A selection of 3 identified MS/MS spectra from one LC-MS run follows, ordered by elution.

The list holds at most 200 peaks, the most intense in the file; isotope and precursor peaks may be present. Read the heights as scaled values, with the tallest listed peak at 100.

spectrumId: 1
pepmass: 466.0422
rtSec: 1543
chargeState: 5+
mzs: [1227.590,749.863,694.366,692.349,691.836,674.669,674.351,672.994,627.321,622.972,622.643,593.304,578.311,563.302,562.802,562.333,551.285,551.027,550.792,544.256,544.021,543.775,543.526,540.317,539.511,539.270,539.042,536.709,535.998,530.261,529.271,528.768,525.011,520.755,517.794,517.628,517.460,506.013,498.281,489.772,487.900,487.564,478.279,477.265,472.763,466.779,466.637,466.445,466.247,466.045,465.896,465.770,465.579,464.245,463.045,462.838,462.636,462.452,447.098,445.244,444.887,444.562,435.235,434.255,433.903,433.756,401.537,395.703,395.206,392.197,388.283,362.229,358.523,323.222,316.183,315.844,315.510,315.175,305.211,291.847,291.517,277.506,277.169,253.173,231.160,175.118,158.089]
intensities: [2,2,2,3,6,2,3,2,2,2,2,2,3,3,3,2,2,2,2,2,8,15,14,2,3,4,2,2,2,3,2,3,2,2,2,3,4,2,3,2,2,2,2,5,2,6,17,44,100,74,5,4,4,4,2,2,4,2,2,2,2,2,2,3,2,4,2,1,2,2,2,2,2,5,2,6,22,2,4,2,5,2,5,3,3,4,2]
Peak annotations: y1-NH3 158.089, y1 175.118, b1++ 231.160, b4+++ 277.169, b4+++ 13C 277.506, whole tag 305.211, b5+++ 315.510, b5+++ 13C 315.844, b6+++ 358.523, b7+++ 401.537, y4++ 433.756, y4++ 13C 434.255, b8+++ 444.562, precursor-H2O^5 462.452, precursor-NH3^5 462.636, precursor-NH3^5 13C 462.838, b5-NH3++ 464.245, precursor^5 466.045, precursor^5 13C 466.247, precursor^5 13C2 466.445, b5++ 472.763, b9+++ 487.564, b9+++ 13C 487.900, y5-NH3++ 489.772, y5++ 498.281, b6-NH3++ 528.768, b6-NH3++ 13C 529.271, b10+++ 530.261, y6++ 562.802, y6++ 13C 563.302, b7-NH3++ 593.304, y12+++ 622.643, y12+++ 13C 622.972, y7++ 627.321, b11+++ 674.351, y8++ 691.836
Proposed peptide: [TMTpro]-RPRDDEEEEQK[TMTpro]MR, high, 99%
Calculated mass: 2325.1992 Da | Share of listed intensity explained: 66%

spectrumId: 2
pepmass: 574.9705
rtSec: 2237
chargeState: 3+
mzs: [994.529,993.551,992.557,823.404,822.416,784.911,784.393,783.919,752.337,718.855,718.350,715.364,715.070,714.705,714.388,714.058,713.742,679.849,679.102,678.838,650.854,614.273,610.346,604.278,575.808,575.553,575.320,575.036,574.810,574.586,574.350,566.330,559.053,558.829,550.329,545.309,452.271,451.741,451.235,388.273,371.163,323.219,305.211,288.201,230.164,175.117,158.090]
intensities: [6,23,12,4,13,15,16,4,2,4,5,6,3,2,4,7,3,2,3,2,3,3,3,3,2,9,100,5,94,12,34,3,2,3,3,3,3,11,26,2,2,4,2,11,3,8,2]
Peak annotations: y1-NH3 158.090, y1 175.117, y2 288.201, whole tag 305.211, y7++ 451.235, y7++ 13C 451.741, y4 545.309, b3 610.346, b10++ 718.350, b10++ 13C 718.855, b5 822.416
Proposed peptide: [TMTpro]-GTFPDAREQEIR, fairly high, 90%
Calculated mass: 1721.9021 Da | Share of listed intensity explained: 18%

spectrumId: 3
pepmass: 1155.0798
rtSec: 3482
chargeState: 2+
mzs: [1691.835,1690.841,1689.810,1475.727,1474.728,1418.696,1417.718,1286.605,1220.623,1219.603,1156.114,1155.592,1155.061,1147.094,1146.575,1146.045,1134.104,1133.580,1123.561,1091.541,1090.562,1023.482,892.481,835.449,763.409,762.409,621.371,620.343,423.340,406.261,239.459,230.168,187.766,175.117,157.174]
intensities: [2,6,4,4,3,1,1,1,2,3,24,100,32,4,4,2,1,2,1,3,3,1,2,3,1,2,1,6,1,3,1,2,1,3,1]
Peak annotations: y1 175.117, b1 406.261, b3 620.343, y6 762.409, y6 13C 763.409, b5 835.449, b6 892.481, y8 1023.482, b8 1090.562, precursor-NH3++ 1146.575, y10 1219.603, y12 1417.718, y13 1474.728, y13 13C 1475.727, y15 1689.810
Proposed peptide: [TMTpro]-TVDSQGPTPVC[Carbamidomethyl]TPTFLER, fairly high, 90%
Calculated mass: 2308.1694 Da | Share of listed intensity explained: 18%

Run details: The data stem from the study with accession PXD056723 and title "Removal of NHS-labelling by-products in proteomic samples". Species listed for the study: Homo sapiens and Bos taurus. The study develops a post-labelling treatment to reverse over-labelling of serine, threonine and tyrosine residues by NHS-ester isobaric (TMT) reagents, aiming to improve identification and quantitation. A BSA/casein digest was treated with methanol, ammonium hydroxide, hydroxylamine or methylamine, and TMTpro-labelled Expi293 human cell peptides were quenched with Tris, hydroxylamine or methylamine, then pooled and phospho-enriched to test compatibility with phosphopeptides. Tryptic digests labelled with TMTpro, quenched/treated with Tris, hydroxylamine or methylamine (or methanol, ammonium hydroxide for protein mix, 3 h); channels pooled and phosphopeptides enriched with magnetic Zr IMAC beads; LC-MS/MS on Orbitrap Ascend. Recorded for this sample: strain: Expi293; material: cell line tryptic peptides; treatment: Tris quench. Protein digestion was performed with trypsin. MS2 spectra: HCD, acquired on Orbitrap Ascend.